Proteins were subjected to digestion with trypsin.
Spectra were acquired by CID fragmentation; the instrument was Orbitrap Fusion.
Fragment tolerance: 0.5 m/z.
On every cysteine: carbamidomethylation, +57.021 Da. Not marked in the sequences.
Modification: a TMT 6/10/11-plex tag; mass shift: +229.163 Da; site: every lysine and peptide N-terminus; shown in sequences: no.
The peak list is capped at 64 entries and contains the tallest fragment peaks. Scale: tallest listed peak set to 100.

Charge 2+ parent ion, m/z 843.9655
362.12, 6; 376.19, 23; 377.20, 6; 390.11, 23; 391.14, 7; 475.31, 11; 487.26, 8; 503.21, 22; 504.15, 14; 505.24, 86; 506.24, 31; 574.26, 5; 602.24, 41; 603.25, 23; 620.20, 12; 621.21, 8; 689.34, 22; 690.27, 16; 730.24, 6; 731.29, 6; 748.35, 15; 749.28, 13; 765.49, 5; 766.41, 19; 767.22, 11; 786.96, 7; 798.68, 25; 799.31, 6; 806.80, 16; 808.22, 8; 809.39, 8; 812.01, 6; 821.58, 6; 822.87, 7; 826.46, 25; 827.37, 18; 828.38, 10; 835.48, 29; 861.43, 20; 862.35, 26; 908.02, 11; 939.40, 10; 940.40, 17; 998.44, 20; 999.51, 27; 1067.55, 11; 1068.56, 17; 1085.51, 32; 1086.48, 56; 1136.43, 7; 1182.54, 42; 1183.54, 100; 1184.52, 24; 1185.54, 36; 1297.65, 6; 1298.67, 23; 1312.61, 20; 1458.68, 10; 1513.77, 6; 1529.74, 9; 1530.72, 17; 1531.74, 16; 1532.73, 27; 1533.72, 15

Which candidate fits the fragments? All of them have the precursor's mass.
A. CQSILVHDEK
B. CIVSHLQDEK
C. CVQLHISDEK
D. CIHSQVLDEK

B fits best. Matched fragment ions of the b and y series: 7 for A, 17 for B, 8 for C and 9 for D.

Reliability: very high
Matched peaks:
y1+ 376.19
y2+ 505.24
y3+ 620.20
y4+ 748.35
y5+ 861.43
y6+ 998.44
y7+ 1085.51
y9+ 1297.65
b1+ 390.11
b2+ 503.21
b3+ 602.24
b4+ 689.34
b5+ 826.46
b6+ 939.40
b7+ 1067.55
b8+ 1182.54
y2-H2O+ 487.26
y4-H2O+ 730.24
y4-NH3+ 731.29
y7-NH3+ 1068.56
a1+ 362.12
a2+ 475.31
a3+ 574.26
y1+ iso1 377.20
b1+ iso1 391.14
y2+ iso1 506.24